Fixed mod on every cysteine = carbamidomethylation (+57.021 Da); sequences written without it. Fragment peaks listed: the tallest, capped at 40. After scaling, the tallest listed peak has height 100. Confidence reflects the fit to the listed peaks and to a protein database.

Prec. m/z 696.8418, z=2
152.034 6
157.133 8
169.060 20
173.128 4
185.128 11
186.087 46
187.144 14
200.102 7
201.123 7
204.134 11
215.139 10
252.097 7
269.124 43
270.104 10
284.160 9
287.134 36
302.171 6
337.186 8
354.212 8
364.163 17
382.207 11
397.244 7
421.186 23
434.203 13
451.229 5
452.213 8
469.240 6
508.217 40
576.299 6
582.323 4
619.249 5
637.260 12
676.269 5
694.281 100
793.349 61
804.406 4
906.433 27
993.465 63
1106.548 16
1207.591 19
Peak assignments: 204.134 y2+ +GK; 364.163 y3+ +C; 421.186 y4+ +G; 508.217 y5+ +S; 637.260 y6+ +E; 694.281 y7+ +G; 793.349 y8+ +V; 906.433 y9+ +L; 993.465 y10+ +S; 1106.548 y11+ +L; 1207.591 y12+ +T; 186.087 b2+ +GQ; 287.134 b3+ +T; 619.249 y6-H2O+; 676.269 y7-H2O+; 169.060 b2-NH3+; 269.124 b3-H2O+; 270.104 b3-NH3+; 382.207 b4-H2O+; 469.240 b5-H2O+; 582.323 b6-H2O+; 173.128 int. LS-CO; 187.144 int. TL-CO; 201.123 int. LS; 215.139 int. TL; 284.160 int. TLS-H2O; 302.171 int. TLS
Putative IDs:
  GQTLSLVGESGCGK, very strong
Matched intensity: 86% | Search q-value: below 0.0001 | Protein: Glutathione import ATP-binding protein GsiA (SPO2813, Q5LPN5) | Residues: 338-351 | Protein's organism: Ruegeria pomeroyi | Residues whose order the peaks leave open: G1-Q2, G13-K14

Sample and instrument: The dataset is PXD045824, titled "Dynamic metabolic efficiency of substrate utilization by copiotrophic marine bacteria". The study's record names Alteromonas macleodii and Ruegeria pomeroyi DSS-3. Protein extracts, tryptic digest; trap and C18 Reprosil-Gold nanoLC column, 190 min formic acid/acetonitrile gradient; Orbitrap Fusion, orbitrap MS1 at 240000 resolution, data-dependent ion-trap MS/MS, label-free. Conditions of this sample: strain: DSS-3; material: cells; medium: acetate. Protease: trypsin. Spectra from Orbitrap Fusion.